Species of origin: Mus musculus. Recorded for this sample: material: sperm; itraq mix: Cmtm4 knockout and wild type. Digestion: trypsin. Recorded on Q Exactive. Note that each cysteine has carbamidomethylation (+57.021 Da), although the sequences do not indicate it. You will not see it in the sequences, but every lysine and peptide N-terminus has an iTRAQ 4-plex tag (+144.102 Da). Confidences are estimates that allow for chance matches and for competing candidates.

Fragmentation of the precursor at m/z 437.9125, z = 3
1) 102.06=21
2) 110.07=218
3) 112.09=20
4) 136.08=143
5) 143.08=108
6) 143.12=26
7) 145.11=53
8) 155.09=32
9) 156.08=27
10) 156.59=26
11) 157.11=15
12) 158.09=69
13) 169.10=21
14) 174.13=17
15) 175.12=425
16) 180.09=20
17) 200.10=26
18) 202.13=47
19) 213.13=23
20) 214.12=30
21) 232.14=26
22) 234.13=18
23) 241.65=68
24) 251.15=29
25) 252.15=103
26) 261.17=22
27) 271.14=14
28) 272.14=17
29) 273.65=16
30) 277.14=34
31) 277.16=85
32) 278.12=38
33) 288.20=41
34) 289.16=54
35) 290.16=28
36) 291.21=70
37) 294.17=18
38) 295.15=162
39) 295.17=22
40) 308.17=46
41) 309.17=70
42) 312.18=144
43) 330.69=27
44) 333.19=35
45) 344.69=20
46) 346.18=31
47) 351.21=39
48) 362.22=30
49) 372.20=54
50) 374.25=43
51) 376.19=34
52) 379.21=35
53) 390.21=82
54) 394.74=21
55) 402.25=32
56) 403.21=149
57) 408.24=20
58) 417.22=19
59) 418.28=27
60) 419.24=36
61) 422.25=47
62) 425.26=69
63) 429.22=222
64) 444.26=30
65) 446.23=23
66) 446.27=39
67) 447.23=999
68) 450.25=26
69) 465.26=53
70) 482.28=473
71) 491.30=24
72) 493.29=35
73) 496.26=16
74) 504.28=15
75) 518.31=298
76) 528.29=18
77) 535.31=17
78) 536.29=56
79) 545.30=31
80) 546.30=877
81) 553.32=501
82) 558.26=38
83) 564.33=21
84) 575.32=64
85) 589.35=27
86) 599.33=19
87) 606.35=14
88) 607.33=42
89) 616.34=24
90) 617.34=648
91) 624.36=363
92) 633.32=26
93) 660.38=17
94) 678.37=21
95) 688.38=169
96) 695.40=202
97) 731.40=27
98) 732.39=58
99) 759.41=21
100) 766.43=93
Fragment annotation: y1 = 175.12, y2 = 312.18, y2^2 = 156.59, y3 = 425.26, y3^2 = 213.13, y4 = 482.28, y4^2 = 241.65, y5 = 553.32, y5^2 = 277.16, y6 = 624.36, y7 = 695.40, y8 = 766.43, b1 = 202.13, b2 = 289.16, b3 = 390.21, b4 = 447.23, b5 = 546.30, b6 = 617.34, b7 = 688.38, b8 = 759.41, y1-H2O = 157.11, y1-NH3 = 158.09, y2-H2O = 294.17, y2-NH3 = 295.15, y3-NH3 = 408.24, y4-NH3 = 465.26, y5-NH3 = 536.29, y6-NH3 = 607.33, y7-NH3 = 678.37, b3-H2O = 372.20, b4-H2O = 429.22, b5-H2O = 528.29, b6-H2O = 599.33, a1 = 174.13, a2 = 261.17, a3 = 362.22, a4 = 419.24, a5 = 518.31, a7 = 660.38, internal AA = 143.08, internal AAG = 200.10, internal AAA = 214.12, internal LH = 251.15, internal AAAG = 271.14, internal GLH = 308.17, internal AGLH = 379.21, imm. H = 110.07, imm. R-NH3 = 112.09, whole tag = 145.11
Suggested sequence: GSTGVAAAAGLHR 99%
Mods: only the fixed ones | Calculated monoisotopic mass: 1310.7177 Da | Error: -1.5 ppm | Precursor neutral mass: 1310.716 Da | Order not fixed by the main ion series: none